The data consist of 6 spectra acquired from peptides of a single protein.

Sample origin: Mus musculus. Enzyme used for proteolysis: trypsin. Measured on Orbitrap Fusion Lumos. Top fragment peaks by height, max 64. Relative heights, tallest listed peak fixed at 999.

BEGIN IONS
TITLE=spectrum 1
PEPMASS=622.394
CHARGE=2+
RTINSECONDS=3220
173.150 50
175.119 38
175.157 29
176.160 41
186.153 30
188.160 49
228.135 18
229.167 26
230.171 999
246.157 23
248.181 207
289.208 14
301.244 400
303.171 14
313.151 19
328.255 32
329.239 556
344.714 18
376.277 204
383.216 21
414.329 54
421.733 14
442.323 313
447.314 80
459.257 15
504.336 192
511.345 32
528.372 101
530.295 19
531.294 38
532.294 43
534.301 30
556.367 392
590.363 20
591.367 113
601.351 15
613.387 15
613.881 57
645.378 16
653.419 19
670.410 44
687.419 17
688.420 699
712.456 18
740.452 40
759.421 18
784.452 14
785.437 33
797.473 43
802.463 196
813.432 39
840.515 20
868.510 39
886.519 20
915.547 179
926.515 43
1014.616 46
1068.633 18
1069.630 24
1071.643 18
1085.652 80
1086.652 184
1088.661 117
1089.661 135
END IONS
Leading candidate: (tmt)-VLNPSGAK(tmt) (99%)
Peak labels:
228.14	int LN
230.17	cleaved tag
301.24	a1
313.15	int PSGA
329.24	b1
344.71	y5 2+
376.28	y1
414.33	a2
442.32	b2
447.31	y2
504.34	y3
528.37	a3
556.37	b3
591.37	y4
613.39	precursor-H2O 2+
613.88	precursor-NH3 2+
653.42	b4
670.41	y5-H2O
688.42	y5
712.46	a5
740.45	b5
784.45	y6-H2O
785.44	y6-NH3
797.47	b6
802.46	y6
840.52	a7
868.51	b7
915.55	y7

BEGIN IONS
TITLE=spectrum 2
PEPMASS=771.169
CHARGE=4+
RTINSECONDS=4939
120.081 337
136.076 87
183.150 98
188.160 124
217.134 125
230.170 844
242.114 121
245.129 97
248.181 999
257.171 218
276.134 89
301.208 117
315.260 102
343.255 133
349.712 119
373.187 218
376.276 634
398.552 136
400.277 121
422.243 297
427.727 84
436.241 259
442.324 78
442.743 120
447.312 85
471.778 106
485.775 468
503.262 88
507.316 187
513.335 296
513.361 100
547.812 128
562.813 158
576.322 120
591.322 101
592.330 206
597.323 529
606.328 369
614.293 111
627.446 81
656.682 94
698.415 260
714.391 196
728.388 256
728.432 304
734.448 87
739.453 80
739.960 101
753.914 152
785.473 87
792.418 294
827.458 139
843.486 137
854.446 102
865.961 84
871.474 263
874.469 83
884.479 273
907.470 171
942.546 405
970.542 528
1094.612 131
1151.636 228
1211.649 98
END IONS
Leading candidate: (tmt)-YRGQHVPGSPFQFTVGPLGEGGAHK(tmt) (99%)
Peak labels:
120.08	imm. F
136.08	imm. Y
217.13	int PF-CO
230.17	cleaved tag
242.11	int PGS
245.13	int PF
257.17	y2 2+
276.13	int FQ
349.71	y5 2+
373.19	int PFQ
376.28	y1
427.73	b5-NH3 2+
436.24	b5 2+
442.74	y7 2+
485.78	b6 2+
513.34	y2
547.81	y9 2+
562.81	b8 2+
576.32	y10 2+
597.32	b9-H2O 2+
606.33	b9 2+
614.29	int PGSPFQ
698.42	y5
728.39	b11 2+
792.42	b12 2+
827.46	y6
854.45	b5-NH3
865.96	b13 2+
871.47	b5
884.48	y7
907.47	b14-H2O 2+
942.55	a6
970.54	b6
1094.61	y9
1151.64	y10
1211.65	b9

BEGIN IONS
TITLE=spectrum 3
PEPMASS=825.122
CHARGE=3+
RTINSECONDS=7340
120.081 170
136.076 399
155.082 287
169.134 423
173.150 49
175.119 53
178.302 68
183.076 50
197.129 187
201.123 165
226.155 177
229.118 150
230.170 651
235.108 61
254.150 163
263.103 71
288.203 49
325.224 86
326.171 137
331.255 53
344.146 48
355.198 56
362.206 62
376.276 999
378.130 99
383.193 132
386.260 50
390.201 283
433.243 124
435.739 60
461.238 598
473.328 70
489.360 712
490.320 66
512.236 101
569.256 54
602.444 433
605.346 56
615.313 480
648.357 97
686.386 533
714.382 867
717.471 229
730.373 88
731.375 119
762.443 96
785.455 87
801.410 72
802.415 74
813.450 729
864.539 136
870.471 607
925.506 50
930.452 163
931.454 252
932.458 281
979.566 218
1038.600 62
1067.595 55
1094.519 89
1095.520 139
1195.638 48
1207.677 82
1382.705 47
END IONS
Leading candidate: (tmt)-C(cam)APGVVGPVEADIDFDIIK(tmt) (99%)
Peak labels:
120.08	imm. F
155.08	int PG
169.13	int PV-CO
197.13	int PV
201.12	int VE-CO
229.12	int VE
230.17	cleaved tag
235.11	int DF-CO
254.15	int PGV
263.10	int DF
326.17	int PVE
344.15	int DID
362.21	a1
376.28	y1
378.13	int DFD
383.19	int GPVE
390.20	b1
433.24	a2
461.24	b2
489.36	y2
512.24	int PVEAD
602.44	y3
615.31	b4
686.39	a5
714.38	b5
717.47	y4
785.46	a6
813.45	b6
864.54	y5
870.47	b7
979.57	y6
1195.64	b10
1207.68	y8

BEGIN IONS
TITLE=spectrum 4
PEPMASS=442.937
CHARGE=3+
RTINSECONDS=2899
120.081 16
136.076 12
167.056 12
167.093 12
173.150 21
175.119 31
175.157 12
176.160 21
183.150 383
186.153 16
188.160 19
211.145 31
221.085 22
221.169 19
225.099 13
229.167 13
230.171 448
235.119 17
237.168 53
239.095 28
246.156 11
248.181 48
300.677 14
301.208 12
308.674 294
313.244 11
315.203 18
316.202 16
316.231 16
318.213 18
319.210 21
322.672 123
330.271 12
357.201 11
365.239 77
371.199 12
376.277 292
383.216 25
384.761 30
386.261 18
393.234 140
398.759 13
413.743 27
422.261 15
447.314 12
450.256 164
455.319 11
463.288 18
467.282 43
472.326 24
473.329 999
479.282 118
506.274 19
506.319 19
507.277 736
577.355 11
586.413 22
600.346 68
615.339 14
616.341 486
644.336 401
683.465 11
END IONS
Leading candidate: (tmt)-YGGHPIPK(tmt) (99%)
Peak labels:
136.08	imm. Y
183.15	int PI-CO
211.15	int PI
230.17	cleaved tag
235.12	int HP
237.17	y2 2+
322.67	b4 2+
365.24	a1
371.20	b5 2+
376.28	y1
393.23	b1
422.26	a2
450.26	b2
455.32	y2-H2O
473.33	y2
479.28	a3
507.28	b3
586.41	y3
616.34	a4
644.34	b4
683.47	y4

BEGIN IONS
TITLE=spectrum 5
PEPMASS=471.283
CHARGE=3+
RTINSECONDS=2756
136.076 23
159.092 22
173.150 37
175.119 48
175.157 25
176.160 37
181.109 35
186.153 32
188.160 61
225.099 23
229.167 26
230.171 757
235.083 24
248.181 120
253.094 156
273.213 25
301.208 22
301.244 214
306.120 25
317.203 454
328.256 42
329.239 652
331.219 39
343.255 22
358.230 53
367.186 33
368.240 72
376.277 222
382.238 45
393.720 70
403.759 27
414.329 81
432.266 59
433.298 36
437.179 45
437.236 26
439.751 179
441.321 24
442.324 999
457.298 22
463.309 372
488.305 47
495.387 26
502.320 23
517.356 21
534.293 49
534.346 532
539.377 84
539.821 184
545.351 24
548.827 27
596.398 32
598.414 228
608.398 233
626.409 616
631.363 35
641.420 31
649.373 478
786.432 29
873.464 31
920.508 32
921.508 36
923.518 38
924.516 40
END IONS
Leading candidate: (tmt)-VLPSHDASK(tmt) (99%)
Peak labels:
225.10	int SH
230.17	cleaved tag
253.09	int HD
301.24	a1
329.24	b1
376.28	y1
382.24	b5 2+
393.72	y5 2+
414.33	a2
437.18	int PSHD
437.24	y6 2+
439.75	b6 2+
442.32	b2
463.31	y2
534.35	y3
539.38	b3
598.41	a4
608.40	b4-H2O
626.41	b4
631.36	y4-H2O
649.37	y4
786.43	y5
873.46	y6

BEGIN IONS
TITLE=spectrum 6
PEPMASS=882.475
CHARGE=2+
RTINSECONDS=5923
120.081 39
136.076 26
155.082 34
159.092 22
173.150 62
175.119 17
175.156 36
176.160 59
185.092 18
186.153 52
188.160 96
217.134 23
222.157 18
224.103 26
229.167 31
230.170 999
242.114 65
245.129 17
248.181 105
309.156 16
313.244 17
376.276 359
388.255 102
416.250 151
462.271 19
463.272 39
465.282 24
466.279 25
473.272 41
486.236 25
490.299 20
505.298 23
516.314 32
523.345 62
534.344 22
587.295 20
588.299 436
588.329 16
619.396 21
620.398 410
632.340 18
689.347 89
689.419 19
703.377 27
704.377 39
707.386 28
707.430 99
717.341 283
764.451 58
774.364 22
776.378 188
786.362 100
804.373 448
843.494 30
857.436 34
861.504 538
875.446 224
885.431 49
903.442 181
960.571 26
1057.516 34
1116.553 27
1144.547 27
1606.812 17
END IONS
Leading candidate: (tmt)-WGDESVPGSPFK(tmt) (99%)
Peak labels:
120.08	imm. F
155.08	int PG
159.09	imm. W
185.09	int SP
217.13	int PF-CO
224.10	int PGS-H2O
230.17	cleaved tag
242.11	int PGS
245.13	int PF
376.28	y1
388.26	a1
416.25	b1
473.27	b2
486.24	int PGSPF
523.35	y2
588.30	b3
620.40	y3
689.35	a4
689.42	y4-H2O
707.43	y4
717.34	b4
764.45	y5
776.38	a5
786.36	b5-H2O
804.37	b5
843.49	y6-H2O
861.50	y6
875.45	a6
885.43	b6-H2O
903.44	b6
960.57	y7
1057.52	b8
1116.55	a9
1144.55	b9

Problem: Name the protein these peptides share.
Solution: Filamin-C (Flnc, Q8VHX6).